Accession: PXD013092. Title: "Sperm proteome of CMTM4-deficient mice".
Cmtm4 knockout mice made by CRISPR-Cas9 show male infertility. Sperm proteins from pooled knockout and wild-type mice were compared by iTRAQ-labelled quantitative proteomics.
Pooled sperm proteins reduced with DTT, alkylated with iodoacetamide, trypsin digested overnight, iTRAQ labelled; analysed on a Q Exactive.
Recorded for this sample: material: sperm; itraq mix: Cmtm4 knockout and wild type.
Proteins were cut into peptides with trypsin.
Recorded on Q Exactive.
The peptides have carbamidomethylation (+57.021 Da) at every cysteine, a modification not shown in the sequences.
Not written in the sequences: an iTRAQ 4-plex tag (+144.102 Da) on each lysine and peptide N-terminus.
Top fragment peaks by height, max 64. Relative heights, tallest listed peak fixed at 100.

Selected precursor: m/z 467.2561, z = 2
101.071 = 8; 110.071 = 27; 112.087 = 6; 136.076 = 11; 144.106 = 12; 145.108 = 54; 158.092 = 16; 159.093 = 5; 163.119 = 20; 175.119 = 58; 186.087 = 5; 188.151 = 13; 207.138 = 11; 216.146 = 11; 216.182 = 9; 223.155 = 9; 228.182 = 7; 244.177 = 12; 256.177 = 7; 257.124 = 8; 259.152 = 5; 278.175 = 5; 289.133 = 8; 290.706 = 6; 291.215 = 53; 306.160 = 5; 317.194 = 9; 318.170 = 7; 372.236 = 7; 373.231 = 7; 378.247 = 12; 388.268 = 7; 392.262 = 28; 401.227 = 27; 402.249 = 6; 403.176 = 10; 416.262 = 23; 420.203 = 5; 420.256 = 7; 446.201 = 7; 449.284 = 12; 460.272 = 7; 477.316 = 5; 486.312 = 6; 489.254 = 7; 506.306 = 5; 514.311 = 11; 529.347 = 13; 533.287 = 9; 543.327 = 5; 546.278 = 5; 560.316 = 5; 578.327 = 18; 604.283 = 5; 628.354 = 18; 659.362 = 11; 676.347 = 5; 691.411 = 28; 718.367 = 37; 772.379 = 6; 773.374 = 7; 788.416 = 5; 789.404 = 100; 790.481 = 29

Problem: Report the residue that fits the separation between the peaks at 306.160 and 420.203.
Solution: They sit 114.043 apart, and that matches asparagine (N) (residue mass 114.043).

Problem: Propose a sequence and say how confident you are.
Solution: AGQLNMR
How sure: secure

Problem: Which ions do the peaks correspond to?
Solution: Imm-Q 101.071 | Imm-R-NH3 112.087 | cleaved tag 145.108 | y1-NH3 158.092 | y1 175.119 | a1 188.151 | b1 216.146 | y2-NH3 289.133 | y2 306.160 | a3 373.231 | b3 401.227 | y3-NH3 403.176 | y3 420.203 | b4 514.311 | y4 533.287 | b5 628.354 | y6 718.367

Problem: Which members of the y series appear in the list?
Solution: y1, y2, y3, y4 and y6.